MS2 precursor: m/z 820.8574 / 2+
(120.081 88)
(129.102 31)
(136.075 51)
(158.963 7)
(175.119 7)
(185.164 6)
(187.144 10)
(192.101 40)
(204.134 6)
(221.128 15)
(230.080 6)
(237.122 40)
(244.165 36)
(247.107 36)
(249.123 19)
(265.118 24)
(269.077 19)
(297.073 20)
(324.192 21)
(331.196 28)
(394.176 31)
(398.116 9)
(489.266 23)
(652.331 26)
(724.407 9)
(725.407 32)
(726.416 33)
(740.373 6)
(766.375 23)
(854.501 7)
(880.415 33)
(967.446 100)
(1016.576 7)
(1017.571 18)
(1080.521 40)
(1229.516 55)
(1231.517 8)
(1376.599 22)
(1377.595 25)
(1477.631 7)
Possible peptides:
  YTFC[Methylthio]LSNNYGTSPK | near certain, 99%
PTMs: methylthio (MMTS) blocking on C4 | Formula: C72H105N17O23S2 | Mass error: -0.5 ppm | Cleavages seen: 11 of 13 | Protein: Protein ERP4 (ERP4, Q12450) | Location: 97-110 | Observed mass: 1639.700 Da | Order taken from the database: G10-T11, P13-K14
Assignments:
(120.081 88) immonium F
(129.102 31) y1-H2O
(136.075 51) immonium Y
(158.963 7) ?
(175.119 7) ?
(185.164 6) ?
(187.144 10) ?
(192.101 40) ?
(204.134 6) ?
(221.128 15) int TF-CO
(230.080 6) ?
(237.122 40) a2
(244.165 36) y2
(247.107 36) b2-H2O
(249.123 19) int TF
(265.118 24) b2
(269.077 19) int FC[Methylthio]-CO
(297.073 20) int FC[Methylthio]
(324.192 21) ?
(331.196 28) y3
(394.176 31) b3-H2O
(398.116 9) int TFC[Methylthio]
(489.266 23) y5
(652.331 26) y6
(724.407 9) ?
(725.407 32) ?
(726.416 33) ?
(740.373 6) ?
(766.375 23) y7
(854.501 7) ?
(880.415 33) y8
(967.446 100) y9
(1016.576 7) ?
(1017.571 18) ?
(1080.521 40) y10
(1229.516 55) y11
(1231.517 8) ?
(1376.599 22) y12
(1377.595 25) y12 isotope
(1477.631 7) y13

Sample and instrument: Organism(s): Saccharomyces cerevisiae. Experimental condition: material: whole cell lysate, affinity pulldown eluate; medium: YPD; time: mid-exponential phase. Enzyme: trypsin. Acquired on Q Exactive.